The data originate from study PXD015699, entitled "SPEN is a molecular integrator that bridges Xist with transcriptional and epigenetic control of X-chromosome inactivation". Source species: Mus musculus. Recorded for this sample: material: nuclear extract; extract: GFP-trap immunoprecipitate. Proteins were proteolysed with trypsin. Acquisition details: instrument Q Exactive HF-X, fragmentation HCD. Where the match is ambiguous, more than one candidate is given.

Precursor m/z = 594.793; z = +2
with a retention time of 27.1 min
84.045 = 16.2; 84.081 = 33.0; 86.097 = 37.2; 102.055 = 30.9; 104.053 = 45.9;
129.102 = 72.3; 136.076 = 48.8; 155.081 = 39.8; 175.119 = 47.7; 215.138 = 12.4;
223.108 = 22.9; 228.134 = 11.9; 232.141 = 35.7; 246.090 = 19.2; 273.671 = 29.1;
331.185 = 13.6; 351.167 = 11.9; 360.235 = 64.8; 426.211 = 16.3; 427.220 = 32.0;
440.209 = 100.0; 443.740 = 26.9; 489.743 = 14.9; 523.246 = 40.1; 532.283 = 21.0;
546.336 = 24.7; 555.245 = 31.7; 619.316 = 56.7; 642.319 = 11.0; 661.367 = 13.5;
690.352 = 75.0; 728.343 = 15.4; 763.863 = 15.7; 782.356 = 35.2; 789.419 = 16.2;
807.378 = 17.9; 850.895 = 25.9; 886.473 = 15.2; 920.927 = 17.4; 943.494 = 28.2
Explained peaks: 104.053 [imm M], 175.119 [y1], 246.090 [b2], 443.740 [y9^2], 532.283 [y5], 619.316 [y6], 690.352 [y7], 789.419 [y8], 886.473 [y9], 943.494 [y10]
Suggested sequence: MNGPVASGNSVR 0.99
Modifications: none | Formula: C47H81N17O17S | Calculated monoisotopic mass: 1187.5717 Da | Matched intensity: 28% | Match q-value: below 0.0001 | Species: Mus musculus | Precursor neutral mass: 1187.571 Da | Stretches of unproven order: M1-N2, G8-V11